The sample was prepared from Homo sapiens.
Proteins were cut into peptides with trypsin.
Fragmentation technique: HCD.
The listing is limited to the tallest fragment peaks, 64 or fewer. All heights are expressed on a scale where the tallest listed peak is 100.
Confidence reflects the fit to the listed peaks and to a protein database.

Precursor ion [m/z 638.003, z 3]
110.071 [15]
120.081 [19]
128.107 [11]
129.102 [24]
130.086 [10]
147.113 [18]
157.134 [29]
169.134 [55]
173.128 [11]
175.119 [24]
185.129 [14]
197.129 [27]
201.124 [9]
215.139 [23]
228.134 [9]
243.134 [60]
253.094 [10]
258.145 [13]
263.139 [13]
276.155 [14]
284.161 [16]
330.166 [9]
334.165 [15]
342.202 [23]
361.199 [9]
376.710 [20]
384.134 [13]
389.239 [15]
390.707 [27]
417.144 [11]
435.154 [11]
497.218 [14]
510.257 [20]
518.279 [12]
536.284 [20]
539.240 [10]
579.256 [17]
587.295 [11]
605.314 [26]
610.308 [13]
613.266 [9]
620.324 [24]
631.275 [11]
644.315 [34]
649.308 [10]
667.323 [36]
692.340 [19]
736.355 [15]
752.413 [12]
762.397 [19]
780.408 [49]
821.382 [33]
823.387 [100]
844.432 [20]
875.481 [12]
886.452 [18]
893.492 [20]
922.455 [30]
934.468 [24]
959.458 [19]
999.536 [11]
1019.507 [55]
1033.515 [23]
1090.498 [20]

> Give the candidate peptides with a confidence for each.
(+42.01)-LKDHMLIPVSMSELEK [almost certain]

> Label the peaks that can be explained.
110.071 -> immonium H; 128.107 -> a1; 129.102 -> y1-H2O; 130.086 -> y1-NH3; 147.113 -> y1; 169.134 -> internal PV-CO; 197.129 -> internal PV; 215.139 -> internal EL-CO; 243.134 -> internal EL; 253.094 -> internal DH; 258.145 -> y2-H2O; 276.155 -> y2; 284.161 -> internal PVS; 330.166 -> internal SEL; 334.165 -> b5++; 384.134 -> internal DHM; 389.239 -> y3; 390.707 -> b6++; 435.154 -> internal SMSE; 497.218 -> internal DHML; 510.257 -> y9++; 518.279 -> y4; 536.284 -> b4; 605.314 -> y5; 631.275 -> internal PVSMSE; 649.308 -> b5-H2O; 667.323 -> b5; 736.355 -> y6; 752.413 -> a6; 780.408 -> b6; 823.387 -> y7; 875.481 -> b7-H2O; 893.492 -> b7; 922.455 -> y8; 1019.507 -> y9

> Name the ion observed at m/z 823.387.
At m/z 823.387: y7, corresponding to the last 7 residues (SMSELEK), charge 1+.

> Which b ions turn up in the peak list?
b4, b5, b6 and b7.